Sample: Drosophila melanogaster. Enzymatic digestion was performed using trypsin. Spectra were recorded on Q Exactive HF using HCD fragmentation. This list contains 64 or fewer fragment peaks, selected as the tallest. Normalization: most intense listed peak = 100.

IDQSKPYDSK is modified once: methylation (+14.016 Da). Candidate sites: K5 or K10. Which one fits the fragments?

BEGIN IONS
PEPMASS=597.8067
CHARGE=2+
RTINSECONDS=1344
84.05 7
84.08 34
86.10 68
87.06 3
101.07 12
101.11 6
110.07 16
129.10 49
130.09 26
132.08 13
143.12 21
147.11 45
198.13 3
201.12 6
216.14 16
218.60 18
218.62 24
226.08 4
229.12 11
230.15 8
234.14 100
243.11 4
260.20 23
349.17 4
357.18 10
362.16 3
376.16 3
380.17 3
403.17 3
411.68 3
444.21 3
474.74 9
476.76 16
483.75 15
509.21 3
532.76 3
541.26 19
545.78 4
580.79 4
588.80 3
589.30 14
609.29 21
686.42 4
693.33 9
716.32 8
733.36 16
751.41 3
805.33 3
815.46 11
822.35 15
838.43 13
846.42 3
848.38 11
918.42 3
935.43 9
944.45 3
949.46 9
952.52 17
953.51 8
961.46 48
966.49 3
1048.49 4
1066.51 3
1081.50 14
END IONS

The evidence from y1 at 147.11, y2 at 234.14 and b8 at 961.46 fits K5 and not K10. The site is K5, and the peptide is written IDQSK[+14.0157]PYDSK.

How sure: 0.90
Peak assignments: {"147.11": "y1", "234.14": "y2", "349.17": "y3", "609.29": "y5", "838.43": "y7", "966.49": "y8", "483.75": "y8(2+)", "541.26": "y9(2+)", "229.12": "b2", "357.18": "b3", "444.21": "b4", "961.46": "b8", "1048.49": "b9", "129.10": "y1-H2O", "130.09": "y1-NH3", "216.14": "y2-H2O", "949.46": "y8-NH3", "474.74": "y8-H2O(2+)", "944.45": "b8-NH3", "201.12": "a2", "588.80": "prec-H2O(2+)", "230.15": "int. SK[+14.0157]", "84.05": "Imm-Q-NH3", "84.08": "Imm-K-NH3", "86.10": "Imm-L/I", "101.07": "Imm-Q", "101.11": "Imm-K"}